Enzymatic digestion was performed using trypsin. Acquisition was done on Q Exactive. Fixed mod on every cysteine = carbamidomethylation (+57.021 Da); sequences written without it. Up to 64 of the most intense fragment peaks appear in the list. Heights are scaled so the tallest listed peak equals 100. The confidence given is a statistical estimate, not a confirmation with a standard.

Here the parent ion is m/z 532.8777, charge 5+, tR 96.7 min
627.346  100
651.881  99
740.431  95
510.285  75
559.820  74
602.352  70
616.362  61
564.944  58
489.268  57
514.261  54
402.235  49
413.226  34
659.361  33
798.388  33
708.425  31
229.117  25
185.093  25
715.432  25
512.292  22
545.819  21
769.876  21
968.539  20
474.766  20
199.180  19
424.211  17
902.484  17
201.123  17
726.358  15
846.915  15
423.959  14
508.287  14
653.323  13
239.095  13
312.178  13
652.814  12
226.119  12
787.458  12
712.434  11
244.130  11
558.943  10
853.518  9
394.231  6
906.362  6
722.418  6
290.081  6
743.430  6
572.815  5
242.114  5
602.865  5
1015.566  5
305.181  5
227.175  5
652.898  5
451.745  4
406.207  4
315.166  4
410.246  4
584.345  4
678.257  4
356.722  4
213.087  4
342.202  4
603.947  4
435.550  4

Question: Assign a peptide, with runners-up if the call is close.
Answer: ERIDLLLDPGSFCELDKFVTHR
P(correct): 0.99

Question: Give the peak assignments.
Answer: int DP-CO at 185.093, int LL-CO at 199.180, int VT at 201.123, int DP at 213.087, int LL at 227.175, int ID at 229.117, int PGS at 242.114, int DK at 244.130, int CE at 290.081, y2 at 312.178, int IDL at 342.202, y6 2+ at 394.231, y3 at 413.226, y10 3+ at 435.550, y7 2+ at 451.745, y8 2+ at 508.287, y4 at 512.292, b4 at 514.261, y14 3+ at 564.944, b5 at 627.346, y5 at 659.361, int PGSFCE at 678.257, a6 at 712.434, b6-H2O at 722.418, y11 2+ at 726.358, b6 at 740.431, y12 2+ at 769.876, y6 at 787.458, y13 2+ at 798.388, y14 2+ at 846.915, b7 at 853.518, y7 at 902.484, b8 at 968.539, y8 at 1015.566
Probably co-isolated: LRELGLHEAVLALLLSPSAK (4+), giving y3 at 305.181, y4 at 402.235, y5 at 489.268, y6 at 602.352, y7 at 715.432